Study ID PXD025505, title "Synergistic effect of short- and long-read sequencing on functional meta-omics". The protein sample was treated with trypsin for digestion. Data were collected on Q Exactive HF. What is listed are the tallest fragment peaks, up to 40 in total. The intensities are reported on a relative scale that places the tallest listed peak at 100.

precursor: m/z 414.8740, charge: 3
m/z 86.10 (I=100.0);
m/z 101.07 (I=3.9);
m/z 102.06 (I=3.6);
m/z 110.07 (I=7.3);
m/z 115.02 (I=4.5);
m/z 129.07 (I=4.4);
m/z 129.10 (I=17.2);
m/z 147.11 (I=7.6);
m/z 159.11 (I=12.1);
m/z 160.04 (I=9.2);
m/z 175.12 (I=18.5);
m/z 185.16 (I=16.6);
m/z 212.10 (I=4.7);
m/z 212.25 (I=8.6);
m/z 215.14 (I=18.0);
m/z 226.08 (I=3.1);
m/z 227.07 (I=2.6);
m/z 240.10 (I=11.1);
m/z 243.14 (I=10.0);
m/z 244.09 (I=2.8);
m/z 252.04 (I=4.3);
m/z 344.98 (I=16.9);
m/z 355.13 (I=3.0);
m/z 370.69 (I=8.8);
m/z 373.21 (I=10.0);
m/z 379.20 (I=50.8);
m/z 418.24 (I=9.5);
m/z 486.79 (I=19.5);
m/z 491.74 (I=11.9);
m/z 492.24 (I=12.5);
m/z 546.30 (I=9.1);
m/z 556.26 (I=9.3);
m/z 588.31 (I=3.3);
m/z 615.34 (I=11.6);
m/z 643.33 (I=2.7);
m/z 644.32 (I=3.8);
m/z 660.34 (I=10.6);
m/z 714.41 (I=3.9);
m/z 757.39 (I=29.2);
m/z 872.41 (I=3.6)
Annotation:
| m/z | ion |
|---|---|
| 175.12 | y1+ +R |
| 418.24 | y3+ +KD |
| 546.30 | y4+ +Q |
| 660.34 | y5+ +N |
| 757.39 | y6+ +P |
| 379.20 | y6++ |
| 243.14 | b2+ +IE |
| 370.69 | y6-NH3++ |
| 491.74 | y8-H2O++ |
| 492.24 | y8-NH3++ |
| 556.26 | y9-H2O++ |
| 215.14 | a2+ |
| 212.10 | internal PN |
| 244.09 | internal QD |
| 86.10 | Imm-L/I |
| 101.07 | Imm-Q |
| 102.06 | Imm-E |
Proposed sequence: IEQDPNQKDR
Certainty: secure, 99%
PTMs: none; Molecular formula: C50H83N17O20; Theoretical neutral mass: 1241.6000 Da; Precursor mass error: +0.1 ppm; Intensity explained: 63%; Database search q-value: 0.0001; Observed mass: 1241.600 Da; Order not fixed by the main ion series: I1-E2, Q3-D4, K8-D9